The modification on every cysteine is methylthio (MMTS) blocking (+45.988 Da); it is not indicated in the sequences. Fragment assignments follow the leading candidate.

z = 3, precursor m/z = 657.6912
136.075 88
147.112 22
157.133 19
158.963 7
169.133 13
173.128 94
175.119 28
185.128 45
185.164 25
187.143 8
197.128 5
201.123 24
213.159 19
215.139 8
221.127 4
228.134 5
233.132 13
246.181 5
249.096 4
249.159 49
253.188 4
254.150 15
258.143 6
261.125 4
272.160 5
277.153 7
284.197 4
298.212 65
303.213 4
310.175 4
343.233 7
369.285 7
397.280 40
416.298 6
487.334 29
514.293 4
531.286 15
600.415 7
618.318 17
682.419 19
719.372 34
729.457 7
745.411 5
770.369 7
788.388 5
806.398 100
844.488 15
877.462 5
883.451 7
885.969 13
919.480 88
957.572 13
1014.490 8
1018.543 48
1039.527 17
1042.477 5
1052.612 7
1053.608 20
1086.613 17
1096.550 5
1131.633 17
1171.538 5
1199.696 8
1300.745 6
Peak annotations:
m/z 173.128: a2
m/z 175.119: y1
m/z 201.123: b2
m/z 258.143: b3
m/z 298.212: int. LAI
m/z 303.213: y2
m/z 416.298: y3
m/z 487.334: y4
m/z 600.415: y5
m/z 729.457: y6
m/z 844.488: y7
m/z 877.462: y15-NH3++
m/z 885.969: y15++
m/z 957.572: y8
m/z 1014.490: b9
m/z 1086.613: y9
m/z 1199.696: y10
m/z 1300.745: y11
Putative peptide: SIGFEHTIELDELAIKR 99%
PTMs: none
Theoretical neutral mass: 1970.0473 Da
Precursor error: +2.3 ppm
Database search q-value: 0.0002
Source protein: U3 small nucleolar RNA-associated protein 20 (UTP20, P35194)
Protein's organism: Saccharomyces cerevisiae
Precursor neutral mass: 1970.052 Da
Order not shown by the fragments: S1-I2, F4-H6

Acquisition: This sample is of Saccharomyces cerevisiae origin. The sample: material: whole cell lysate, affinity pulldown eluate; medium: YPD; time: mid-exponential phase. enzyme=trypsin. Mass spectrometer: Q Exactive.